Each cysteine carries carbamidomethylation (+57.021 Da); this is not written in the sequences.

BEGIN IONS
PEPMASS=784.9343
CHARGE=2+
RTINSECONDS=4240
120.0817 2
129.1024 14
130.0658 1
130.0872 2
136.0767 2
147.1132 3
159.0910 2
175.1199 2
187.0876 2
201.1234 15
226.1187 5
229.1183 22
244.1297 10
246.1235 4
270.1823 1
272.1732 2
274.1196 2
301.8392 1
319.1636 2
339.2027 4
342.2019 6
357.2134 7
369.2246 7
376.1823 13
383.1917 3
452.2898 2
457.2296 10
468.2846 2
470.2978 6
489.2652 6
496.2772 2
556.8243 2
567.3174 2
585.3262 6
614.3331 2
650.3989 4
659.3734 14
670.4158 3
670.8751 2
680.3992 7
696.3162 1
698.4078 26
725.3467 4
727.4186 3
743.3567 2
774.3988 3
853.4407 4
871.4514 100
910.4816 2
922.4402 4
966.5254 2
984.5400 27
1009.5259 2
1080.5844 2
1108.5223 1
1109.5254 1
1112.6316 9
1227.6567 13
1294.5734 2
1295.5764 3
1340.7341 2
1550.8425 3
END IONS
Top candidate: DLLDKIPDGLIGGDK (0.99)
Chemical formula: C69H117N17O24
Calculated mass: 1567.8457 Da
Mass error: +5.3 ppm
Matched intensity: 84%
Protein match: Uncharacterized protein (SMACR_02856, A0A8S8ZPR3)
Location: 317-331
Protein's organism: Sordaria macrospora
Residues whose order the peaks leave open: G9-L10, G13-D14
What each peak is: 129.1024 y1-H2O; 130.0872 y1-NH3; 147.1132 y1; 201.1234 a2; 229.1183 b2; 244.1297 y2-H2O; 319.1636 y3; 342.2019 b3; 357.2134 internal-LDK; 376.1823 y4; 383.1917 internal-IPDG; 457.2296 b4; 470.2978 internal-LLDK; 489.2652 y5; 496.2772 internal-PDGLI; 556.8243 y11²⁺; 567.3174 b5-H2O; 585.3262 b5; 614.3331 y12²⁺; 659.3734 y7; 670.4158 a6; 670.8751 y13²⁺; 680.3992 b6-H2O; 698.4078 b6; 727.4186 y14²⁺; 774.3988 y8; 853.4407 y9-H2O; 871.4514 y9; 910.4816 b8; 966.5254 y10-H2O; 984.5400 y10; 1080.5844 b10; 1112.6316 y11; 1227.6567 y12; 1340.7341 y13

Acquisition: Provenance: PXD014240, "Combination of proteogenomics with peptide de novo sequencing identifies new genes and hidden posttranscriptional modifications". Source organism: Sordaria macrospora. Sample details: strain: R19027 (wild type); genotype: wild type; genome: PRJNA391581; material: mycelium; time: 7 days; medium: BMM liquid medium; method: trypsin digestion, pH 8. Digestion protease: trypsin.